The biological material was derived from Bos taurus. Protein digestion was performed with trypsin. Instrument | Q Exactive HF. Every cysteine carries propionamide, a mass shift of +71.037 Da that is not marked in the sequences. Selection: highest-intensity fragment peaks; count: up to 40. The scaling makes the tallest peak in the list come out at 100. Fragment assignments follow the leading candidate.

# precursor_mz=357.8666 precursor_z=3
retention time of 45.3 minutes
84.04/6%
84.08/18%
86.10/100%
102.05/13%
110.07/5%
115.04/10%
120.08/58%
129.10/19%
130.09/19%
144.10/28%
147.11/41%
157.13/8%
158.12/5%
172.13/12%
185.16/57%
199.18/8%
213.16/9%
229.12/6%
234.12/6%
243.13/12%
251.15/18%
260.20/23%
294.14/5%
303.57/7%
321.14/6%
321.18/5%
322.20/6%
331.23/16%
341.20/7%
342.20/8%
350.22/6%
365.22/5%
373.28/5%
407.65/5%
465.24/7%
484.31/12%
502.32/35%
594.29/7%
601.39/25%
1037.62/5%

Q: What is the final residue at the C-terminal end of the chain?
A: Lysine [K].

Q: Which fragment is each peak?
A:
147.11  y1
260.20  y2
331.23  y3
251.15  b2
350.22  b3
465.24  b4
594.29  b5
129.10  y1-H2O
130.09  y1-NH3
84.04  immonium E-H2O
84.08  immonium K-NH3
86.10  immonium L/I
102.05  immonium E
110.07  immonium H
120.08  immonium F

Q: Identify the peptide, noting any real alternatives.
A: IHVDEFALK (99%)

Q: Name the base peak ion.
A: m/z 86.10: immonium L/I, the immonium ion of leucine or isoleucine.